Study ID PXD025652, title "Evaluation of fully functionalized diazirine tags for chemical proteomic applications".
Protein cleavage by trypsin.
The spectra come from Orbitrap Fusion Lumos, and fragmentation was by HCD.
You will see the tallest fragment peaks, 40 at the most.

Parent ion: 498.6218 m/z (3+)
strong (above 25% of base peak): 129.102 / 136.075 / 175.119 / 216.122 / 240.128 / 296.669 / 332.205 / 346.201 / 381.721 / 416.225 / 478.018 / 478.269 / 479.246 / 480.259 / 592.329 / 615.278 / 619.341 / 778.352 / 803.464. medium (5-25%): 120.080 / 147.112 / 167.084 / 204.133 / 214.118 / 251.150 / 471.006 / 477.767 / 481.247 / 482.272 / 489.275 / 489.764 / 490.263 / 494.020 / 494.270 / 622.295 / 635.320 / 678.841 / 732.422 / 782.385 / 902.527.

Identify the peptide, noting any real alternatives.
* RQGHIVAISSIQGK (99%)

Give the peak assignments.
147.112,y1
204.133,y2
619.341,y6
732.422,y7
803.464,y8
902.527,y9
479.246,b4
240.128,b4++
592.329,b5
296.669,b5++
346.201,b6++
381.721,b7++
129.102,y1-H2O

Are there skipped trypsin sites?
The missed-cleavage count is 1, with no cut after R1.